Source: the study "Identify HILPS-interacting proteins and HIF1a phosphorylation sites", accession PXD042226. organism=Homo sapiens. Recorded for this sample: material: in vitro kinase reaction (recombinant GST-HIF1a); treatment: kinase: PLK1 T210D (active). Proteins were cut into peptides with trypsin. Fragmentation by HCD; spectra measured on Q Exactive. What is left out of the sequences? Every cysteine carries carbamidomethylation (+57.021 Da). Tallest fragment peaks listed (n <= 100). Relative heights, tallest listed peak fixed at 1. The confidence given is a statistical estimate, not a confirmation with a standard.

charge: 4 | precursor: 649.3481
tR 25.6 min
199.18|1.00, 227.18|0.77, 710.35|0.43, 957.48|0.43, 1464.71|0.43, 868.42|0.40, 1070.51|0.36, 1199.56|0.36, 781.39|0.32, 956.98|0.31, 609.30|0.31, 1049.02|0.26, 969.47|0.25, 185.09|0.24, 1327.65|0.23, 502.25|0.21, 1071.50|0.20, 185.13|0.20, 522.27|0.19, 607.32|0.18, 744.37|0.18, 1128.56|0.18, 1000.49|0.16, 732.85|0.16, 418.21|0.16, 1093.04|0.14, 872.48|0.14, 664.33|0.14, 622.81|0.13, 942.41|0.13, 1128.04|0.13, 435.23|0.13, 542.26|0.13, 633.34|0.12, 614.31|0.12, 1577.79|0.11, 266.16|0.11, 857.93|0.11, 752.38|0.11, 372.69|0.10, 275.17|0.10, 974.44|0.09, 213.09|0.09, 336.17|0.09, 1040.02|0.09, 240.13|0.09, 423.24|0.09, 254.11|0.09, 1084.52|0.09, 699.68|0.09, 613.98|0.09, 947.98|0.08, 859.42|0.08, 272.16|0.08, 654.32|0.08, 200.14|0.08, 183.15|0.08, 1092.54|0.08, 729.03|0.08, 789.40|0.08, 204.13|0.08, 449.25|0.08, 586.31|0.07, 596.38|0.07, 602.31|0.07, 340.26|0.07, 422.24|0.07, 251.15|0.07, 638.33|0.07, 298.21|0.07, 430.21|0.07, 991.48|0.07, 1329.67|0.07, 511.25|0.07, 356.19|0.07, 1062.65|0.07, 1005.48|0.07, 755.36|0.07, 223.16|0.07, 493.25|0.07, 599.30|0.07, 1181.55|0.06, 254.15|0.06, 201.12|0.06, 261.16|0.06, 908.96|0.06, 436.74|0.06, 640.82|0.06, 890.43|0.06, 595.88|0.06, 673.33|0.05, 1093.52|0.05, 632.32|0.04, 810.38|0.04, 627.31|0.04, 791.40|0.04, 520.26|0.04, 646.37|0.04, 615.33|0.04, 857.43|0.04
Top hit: ILIASPSPTHIHKETTSATSSPYR
ID confidence: 99%
Runners-up: none found
Elemental formula: C114H184N32O37 | Calculated monoisotopic mass: 2593.3500 Da | Precursor error: +5.1 ppm | Backbone bonds with an ion: 18 of 23 | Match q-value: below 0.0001 | Taxon: Homo sapiens | Neutral mass: 2593.363 Da | Residues the ladder does not order: P8-T9, S21-R24
Identified fragments:
522.27	y4
609.30	y5
710.35	y6
781.39	y7
868.42	y8
969.47	y9
1070.51	y10
1199.56	y11
1327.65	y12
664.33	y12(2+)
1464.71	y13
732.85	y13(2+)
1577.79	y14
789.40	y14(2+)
857.93	y15(2+)
956.98	y17(2+)
638.33	y17(3+)
1000.49	y18(2+)
1049.02	y19(2+)
699.68	y19(3+)
1092.54	y20(2+)
752.38	y21(3+)
227.18	b2
340.26	b3
423.24	b12(3+)
418.21	y3-17
1181.55	y11-18
947.98	y17-18(2+)
991.48	y18-18(2+)
1040.02	y19-18(2+)
199.18	a2
185.09	int SP
185.13	int IA
223.16	int HI-28
251.15	int HI
254.15	int IAS-18
266.16	int HK
272.16	int IAS
298.21	int LIA
336.17	int PTH
449.25	int PTHI
520.26	int PSPTH
586.31	int PTHIH
633.34	int PSPTHI
957.48	y17(2+) iso1
1093.04	y20(2+) iso1